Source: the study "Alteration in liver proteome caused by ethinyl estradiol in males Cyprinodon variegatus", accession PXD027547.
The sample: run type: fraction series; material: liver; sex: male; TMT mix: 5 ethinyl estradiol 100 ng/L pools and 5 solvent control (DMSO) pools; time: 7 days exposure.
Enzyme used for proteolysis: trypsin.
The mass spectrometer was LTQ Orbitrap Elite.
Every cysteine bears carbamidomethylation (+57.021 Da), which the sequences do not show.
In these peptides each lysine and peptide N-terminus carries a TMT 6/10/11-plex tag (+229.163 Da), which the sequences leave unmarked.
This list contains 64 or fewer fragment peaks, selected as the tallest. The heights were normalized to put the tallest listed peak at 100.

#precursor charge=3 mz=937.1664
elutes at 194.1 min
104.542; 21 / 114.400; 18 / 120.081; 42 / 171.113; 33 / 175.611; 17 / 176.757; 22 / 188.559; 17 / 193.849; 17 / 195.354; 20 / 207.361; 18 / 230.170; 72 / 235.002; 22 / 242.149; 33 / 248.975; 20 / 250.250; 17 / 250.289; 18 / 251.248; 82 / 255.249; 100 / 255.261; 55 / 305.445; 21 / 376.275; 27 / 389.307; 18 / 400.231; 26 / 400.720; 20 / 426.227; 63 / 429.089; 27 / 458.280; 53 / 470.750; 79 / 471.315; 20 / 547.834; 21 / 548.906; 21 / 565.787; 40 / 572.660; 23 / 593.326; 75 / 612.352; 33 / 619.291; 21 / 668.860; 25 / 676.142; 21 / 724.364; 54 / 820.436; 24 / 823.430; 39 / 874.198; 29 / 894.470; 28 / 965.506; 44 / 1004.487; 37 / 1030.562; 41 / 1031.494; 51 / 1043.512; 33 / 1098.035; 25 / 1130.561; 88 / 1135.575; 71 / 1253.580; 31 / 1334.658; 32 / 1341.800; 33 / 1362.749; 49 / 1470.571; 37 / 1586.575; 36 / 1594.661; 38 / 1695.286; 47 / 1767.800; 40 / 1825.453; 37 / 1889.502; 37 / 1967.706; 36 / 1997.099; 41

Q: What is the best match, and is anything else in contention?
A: VEPGSTCAVFGLGAVGLAAVMGCK
Conf.: almost certain

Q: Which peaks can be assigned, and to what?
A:
imm F	120.081
whole tag	230.170
internal-LGA	242.149
y1	376.275
b2	458.280
y3	593.326
b4	612.352
y4	724.364
y5	823.430
y6	894.470
y7	965.506
b8	1031.494
b9	1130.561
b11	1334.658
y12	1362.749

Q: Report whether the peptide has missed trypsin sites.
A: Zero.

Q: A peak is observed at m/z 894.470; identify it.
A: m/z 894.470 is identified as y6, representing the last 6 residues (AVMGCK), charge 1+.

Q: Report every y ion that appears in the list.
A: y1, y3, y4, y5, y6, y7 and y12.

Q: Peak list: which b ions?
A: b2, b4, b8, b9 and b11.